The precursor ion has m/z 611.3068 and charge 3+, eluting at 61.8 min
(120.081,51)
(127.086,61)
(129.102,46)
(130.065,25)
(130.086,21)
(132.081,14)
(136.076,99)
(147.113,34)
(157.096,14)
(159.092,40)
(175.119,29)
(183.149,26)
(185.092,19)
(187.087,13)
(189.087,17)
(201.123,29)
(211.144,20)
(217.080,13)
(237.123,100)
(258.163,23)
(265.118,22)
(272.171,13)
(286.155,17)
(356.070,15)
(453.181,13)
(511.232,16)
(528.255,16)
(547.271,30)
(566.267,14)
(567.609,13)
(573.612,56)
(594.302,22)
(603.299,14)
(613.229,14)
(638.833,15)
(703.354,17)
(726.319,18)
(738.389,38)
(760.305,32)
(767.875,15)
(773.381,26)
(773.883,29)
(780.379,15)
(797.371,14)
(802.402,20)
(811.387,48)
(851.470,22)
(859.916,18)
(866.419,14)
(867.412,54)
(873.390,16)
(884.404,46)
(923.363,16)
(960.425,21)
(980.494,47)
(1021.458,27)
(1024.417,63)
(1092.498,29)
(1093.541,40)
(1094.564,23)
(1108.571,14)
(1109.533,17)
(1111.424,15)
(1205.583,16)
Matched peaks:
147.113	y(1) +K
726.319	y(6)
797.371	y(7) +A
884.404	y(8) +S
1021.458	y(9) +H
511.232	y(9)++
1092.498	y(10) +A
1205.583	y(11) +I
603.299	y(11)++
703.354	y(13)++ +TV
767.875	y(14)++ +E
811.387	y(15)++ +S
859.916	y(16)++ +P
573.612	y(16)+++
211.144	b(2) +LP
129.102	y(1)-H2O
130.086	y(1)-NH3
183.149	a(2)
120.081	imm. F
Potential peptides:
* LPSETVIAHSADFSTEK - 99%
Mods: none; Calculated monoisotopic mass: 1830.9000 Da; Precursor mass error: -0.8 ppm; Share of listed intensity explained: 30%; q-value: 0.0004; Order not shown by the fragments: T5-V6, D12-E16

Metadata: The specimen is from Dicentrarchus labrax. Proteins were subjected to digestion with trypsin. Acquisition was done on Orbitrap Exploris 480.